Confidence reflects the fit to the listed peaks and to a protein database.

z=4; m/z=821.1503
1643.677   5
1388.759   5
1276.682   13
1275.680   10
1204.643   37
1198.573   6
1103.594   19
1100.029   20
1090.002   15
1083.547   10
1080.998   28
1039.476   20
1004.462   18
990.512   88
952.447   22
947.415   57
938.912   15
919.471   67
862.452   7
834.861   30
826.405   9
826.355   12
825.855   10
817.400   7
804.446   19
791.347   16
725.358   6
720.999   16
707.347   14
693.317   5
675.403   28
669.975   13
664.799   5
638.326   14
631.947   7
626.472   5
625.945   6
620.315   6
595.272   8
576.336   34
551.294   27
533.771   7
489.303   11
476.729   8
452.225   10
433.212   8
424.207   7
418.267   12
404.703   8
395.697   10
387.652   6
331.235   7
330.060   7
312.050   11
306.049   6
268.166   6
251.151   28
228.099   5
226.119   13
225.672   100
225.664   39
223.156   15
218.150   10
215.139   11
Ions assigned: 218.15: y2 +AK, 331.24: y3 +L, 418.27: y4 +S, 489.30: y5 +A, 576.34: y6 +S, 675.40: y7 +V, 804.45: y8 +E, 919.47: y9 +D, 990.51: y10 +A, 1103.59: y11 +L, 1204.64: y12 +T, 1275.68: y13 +A, 1388.76: y14 +L, 1100.03: y21^2, 251.15: b2 +HL, 452.23: b4 +SN, 551.29: b5 +V, 638.33: b6 +S, 725.36: b7 +S, 826.41: b8 +T, 1083.55: b11 +GSI, 1198.57: b12 +D, 791.35: b15^2 +M[+15.9949]VD[+21.9819], 834.86: b16^2 +S, 947.42: b18^2 +PQ, 1039.48: b20^2 +LA, 1090.00: b21^2 +T, 620.32: b6-H2O, 707.35: b7-H2O, 404.70: b8-H2O^2, 433.21: b9-H2O^2, 952.45: b10-H2O, 476.73: b10-H2O^2, 664.80: b13-NH3^2, 825.86: b16-H2O^2, 826.36: b16-NH3^2, 938.91: b18-NH3^2, 1081.00: b21-H2O^2, 223.16: a2, 215.14: internal TL, 226.12: internal PQ, 1276.68: y13+i
Suggested sequence: HLSNVSSTGSIDM[+15.9949]VDSPQLATLADEVSASLAK, carrying a sodium ion in place of a proton (+21.982 Da) at an undetermined site
Estimated confidence: 0.90
Precursor neutral mass: 3280.572 Da

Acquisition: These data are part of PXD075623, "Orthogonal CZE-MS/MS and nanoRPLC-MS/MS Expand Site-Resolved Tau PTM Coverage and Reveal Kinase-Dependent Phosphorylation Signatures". Biological source: Homo sapiens. Conditions of this sample: material: recombinant tau protein; treatment: GSK3β in vitro phosphorylation; tau isoform: 0N3R. Digestion protease: trypsin. Spectra were recorded on Orbitrap Exploris 480 using HCD fragmentation.